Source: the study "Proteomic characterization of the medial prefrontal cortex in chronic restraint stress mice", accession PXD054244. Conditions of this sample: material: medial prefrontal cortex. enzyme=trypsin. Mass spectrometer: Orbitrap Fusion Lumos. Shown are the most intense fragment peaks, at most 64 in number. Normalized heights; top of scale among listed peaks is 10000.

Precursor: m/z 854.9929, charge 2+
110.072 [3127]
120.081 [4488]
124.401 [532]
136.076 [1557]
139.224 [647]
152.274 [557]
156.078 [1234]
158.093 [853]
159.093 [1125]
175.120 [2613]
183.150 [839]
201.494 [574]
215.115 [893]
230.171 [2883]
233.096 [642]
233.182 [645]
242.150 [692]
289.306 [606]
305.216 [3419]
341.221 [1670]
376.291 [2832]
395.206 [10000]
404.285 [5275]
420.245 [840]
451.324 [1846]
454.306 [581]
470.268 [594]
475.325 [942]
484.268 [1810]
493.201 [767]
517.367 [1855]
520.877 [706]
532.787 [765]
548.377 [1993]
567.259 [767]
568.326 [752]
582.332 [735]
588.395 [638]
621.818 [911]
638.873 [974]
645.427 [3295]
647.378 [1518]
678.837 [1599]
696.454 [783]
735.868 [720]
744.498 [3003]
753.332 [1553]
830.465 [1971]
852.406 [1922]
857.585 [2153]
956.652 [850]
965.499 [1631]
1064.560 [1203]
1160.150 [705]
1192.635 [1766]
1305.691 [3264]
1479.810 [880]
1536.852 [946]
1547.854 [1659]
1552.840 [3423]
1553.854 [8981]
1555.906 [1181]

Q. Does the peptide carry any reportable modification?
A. Affirmative: a TMTpro tag on the N-terminus.

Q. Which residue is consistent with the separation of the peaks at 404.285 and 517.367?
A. The observed gap, 113.082, agrees with the residue mass of leucine or isoleucine (L/I), 113.084.

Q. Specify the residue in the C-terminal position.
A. Arginine, i.e. R.

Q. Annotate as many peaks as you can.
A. y3 (395.206), b1 (404.285), tag ion (305.216), b3 (645.427), y11 (1305.691), b4 (744.498), a1 (376.291), y1 (175.120), b5 (857.585), y7 (852.406), b2 (517.367), y10 (1192.635), LQV internal (341.221), y8 (965.499), imm. Y (136.076), y6 (753.332), y9 (1064.560), imm. W (159.093), y2-NH3 (215.115), y1-NH3 (158.093), b6 (956.652), y4-NH3 (493.201), y5 (567.259), y9 2+ (532.787), LQ internal (242.150), LQVI internal (454.306)

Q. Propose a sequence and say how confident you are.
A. [TMTpro]-VLQVIVWGDYGR
Estimated confidence: very strong

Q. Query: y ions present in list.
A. y1, y3, y5, y6, y7, y8, y9, y10 and y11.

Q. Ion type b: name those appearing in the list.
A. b1, b2, b3, b4, b5 and b6.